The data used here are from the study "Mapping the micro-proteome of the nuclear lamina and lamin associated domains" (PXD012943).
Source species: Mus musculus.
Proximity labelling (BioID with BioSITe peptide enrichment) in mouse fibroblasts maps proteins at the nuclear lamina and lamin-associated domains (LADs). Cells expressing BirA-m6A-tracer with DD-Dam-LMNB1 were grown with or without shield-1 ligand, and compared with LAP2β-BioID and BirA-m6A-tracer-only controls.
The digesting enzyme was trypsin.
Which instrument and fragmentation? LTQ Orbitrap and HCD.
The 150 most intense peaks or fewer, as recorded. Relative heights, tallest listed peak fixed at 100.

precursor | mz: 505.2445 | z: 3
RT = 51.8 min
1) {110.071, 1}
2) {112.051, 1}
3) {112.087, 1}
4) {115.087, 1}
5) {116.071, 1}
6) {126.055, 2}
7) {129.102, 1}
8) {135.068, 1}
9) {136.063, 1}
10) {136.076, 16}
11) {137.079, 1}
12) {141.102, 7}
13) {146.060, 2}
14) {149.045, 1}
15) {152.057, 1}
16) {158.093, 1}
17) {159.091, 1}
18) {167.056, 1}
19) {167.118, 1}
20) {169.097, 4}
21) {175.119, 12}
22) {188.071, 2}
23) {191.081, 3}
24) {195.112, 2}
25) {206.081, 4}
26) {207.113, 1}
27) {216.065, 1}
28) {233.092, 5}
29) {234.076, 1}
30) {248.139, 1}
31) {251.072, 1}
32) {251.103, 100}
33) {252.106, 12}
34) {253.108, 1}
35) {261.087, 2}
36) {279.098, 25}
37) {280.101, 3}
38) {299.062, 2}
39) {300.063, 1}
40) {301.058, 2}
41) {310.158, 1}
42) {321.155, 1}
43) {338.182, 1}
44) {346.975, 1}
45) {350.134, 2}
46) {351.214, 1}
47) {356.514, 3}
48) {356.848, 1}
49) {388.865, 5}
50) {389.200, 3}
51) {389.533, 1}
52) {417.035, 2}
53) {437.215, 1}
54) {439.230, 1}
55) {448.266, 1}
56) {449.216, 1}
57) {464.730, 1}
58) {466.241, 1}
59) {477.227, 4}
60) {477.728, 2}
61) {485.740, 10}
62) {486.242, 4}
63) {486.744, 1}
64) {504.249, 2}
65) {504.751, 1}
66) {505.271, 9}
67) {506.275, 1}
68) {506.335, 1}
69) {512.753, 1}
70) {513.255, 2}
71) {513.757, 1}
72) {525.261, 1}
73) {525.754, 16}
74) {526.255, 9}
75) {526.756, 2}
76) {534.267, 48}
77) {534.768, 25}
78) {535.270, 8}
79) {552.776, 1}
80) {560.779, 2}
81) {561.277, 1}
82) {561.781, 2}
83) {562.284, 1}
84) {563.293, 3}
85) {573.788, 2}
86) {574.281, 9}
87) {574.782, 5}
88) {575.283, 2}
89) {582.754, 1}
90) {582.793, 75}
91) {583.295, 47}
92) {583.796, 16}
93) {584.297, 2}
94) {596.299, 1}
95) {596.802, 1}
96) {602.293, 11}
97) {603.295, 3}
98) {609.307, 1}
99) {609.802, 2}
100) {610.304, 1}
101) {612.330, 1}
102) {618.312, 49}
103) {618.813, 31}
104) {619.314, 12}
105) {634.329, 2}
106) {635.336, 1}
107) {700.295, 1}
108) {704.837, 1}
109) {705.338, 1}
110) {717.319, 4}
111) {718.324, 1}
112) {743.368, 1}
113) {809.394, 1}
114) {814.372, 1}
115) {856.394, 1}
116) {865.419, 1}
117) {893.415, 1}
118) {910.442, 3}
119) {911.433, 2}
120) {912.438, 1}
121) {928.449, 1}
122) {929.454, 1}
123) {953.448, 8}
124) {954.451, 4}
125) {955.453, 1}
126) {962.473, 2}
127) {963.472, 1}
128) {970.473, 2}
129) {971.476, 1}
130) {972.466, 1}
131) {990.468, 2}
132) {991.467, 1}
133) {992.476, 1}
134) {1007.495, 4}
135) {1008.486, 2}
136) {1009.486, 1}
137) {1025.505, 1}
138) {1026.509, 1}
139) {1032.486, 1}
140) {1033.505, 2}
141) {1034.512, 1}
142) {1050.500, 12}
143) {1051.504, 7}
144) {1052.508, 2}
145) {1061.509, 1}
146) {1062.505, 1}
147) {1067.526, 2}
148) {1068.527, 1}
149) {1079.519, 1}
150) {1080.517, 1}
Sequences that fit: {"DYAPPPRDYTYR": "fairly high"}
Mods: none
Chemical formula: C69H96N18O21
Mass error: +7.9 ppm
Share of listed intensity explained: 85%
Measured neutral mass: 1512.712 Da
Order not fixed by the main ion series: D1-Y2
Peak identities:
175.119  y1
338.182  y2
439.230  y3
602.293  y4
717.319  y5
437.215  y6 2+
970.473  y7
485.740  y7 2+
1067.526  y8
534.267  y8 2+
582.793  y9 2+
388.865  y9 3+
618.312  y10 2+
279.098  b2
350.134  b3
158.093  y1-NH3
321.155  y2-NH3
700.295  y5-NH3
856.394  y6-NH3
953.448  y7-NH3
477.227  y7-NH3 2+
1050.500  y8-NH3
525.261  y8-H2O 2+
525.754  y8-NH3 2+
573.788  y9-H2O 2+
574.281  y9-NH3 2+
609.307  y10-H2O 2+
609.802  y10-NH3 2+
261.087  b2-H2O
251.103  a2
141.102  AP-CO internal
167.118  PP-CO internal
169.097  AP internal
195.112  PP internal
351.214  PPR internal
448.266  PPPR internal
466.241  PPRD internal
563.293  PPPRD internal
112.087  immonium R-NH3
136.076  immonium Y
137.079  immonium Y M+1
252.106  a2 M+1
253.108  a2 M+2
280.101  b2 M+1
389.200  y9 3+ M+1
389.533  y9 3+ M+2
477.728  y7-NH3 2+ M+1
486.242  y7 2+ M+1
486.744  y7 2+ M+2
526.255  y8-NH3 2+ M+1
526.756  y8-NH3 2+ M+2
534.768  y8 2+ M+1
535.270  y8 2+ M+2
574.782  y9-NH3 2+ M+1
575.283  y9-NH3 2+ M+2
583.295  y9 2+ M+1
583.796  y9 2+ M+2
584.297  y9 2+ M+3
603.295  y4 M+1
610.304  y10-NH3 2+ M+1
618.813  y10 2+ M+1
619.314  y10 2+ M+2
718.324  y5 M+1
954.451  y7-NH3 M+1
955.453  y7-NH3 M+2
971.476  y7 M+1
1051.504  y8-NH3 M+1
1052.508  y8-NH3 M+2
1068.527  y8 M+1